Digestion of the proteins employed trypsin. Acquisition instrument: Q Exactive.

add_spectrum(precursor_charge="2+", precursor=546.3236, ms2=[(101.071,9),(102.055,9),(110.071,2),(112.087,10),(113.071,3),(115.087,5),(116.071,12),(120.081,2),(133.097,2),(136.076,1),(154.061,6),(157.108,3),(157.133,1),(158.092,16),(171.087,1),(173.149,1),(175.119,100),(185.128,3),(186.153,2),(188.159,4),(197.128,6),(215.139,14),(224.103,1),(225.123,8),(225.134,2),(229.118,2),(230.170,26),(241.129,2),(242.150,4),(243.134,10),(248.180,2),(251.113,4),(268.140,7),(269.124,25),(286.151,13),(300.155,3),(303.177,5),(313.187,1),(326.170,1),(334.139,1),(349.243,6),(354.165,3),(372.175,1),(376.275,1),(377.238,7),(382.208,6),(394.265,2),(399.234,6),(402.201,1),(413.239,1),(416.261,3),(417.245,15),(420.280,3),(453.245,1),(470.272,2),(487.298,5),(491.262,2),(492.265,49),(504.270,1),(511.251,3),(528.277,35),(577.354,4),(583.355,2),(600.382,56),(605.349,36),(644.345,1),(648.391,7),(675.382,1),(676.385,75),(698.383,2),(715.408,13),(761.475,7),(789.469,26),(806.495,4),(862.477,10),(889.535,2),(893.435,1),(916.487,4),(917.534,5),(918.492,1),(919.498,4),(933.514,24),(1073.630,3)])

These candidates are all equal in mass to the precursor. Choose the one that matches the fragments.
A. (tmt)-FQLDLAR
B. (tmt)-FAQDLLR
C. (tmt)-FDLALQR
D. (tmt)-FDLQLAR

Final answer: C, (tmt)-FDLALQR. Ion types: b and y; matched: 4 for A, 4 for B, 12 for C and 8 for D.

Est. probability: 99%
Marked peaks: imm. Q at 101.07, imm. R-NH3 at 112.09, imm. F at 120.08, y1-H2O at 157.11, internal-LA-CO at 157.13, y1-NH3 at 158.09, y1 at 175.12, internal-LA at 185.13, internal-DL at 229.12, cleaved tag at 230.17, internal-LQ at 242.15, y2-NH3 at 286.15, internal-DLA at 300.16, y2 at 303.18, internal-ALQ at 313.19, a1 at 349.24, b1 at 377.24, y3-NH3 at 399.23, internal-DLAL at 413.24, y3 at 416.26, y4-NH3 at 470.27, y4 at 487.30, b2 at 492.27, a3 at 577.35, y5-NH3 at 583.36, y5 at 600.38, b3 at 605.35, a4 at 648.39, b4 at 676.39, y6-NH3 at 698.38, y6 at 715.41, a5 at 761.48, b5 at 789.47, a6 at 889.54, b6 at 917.53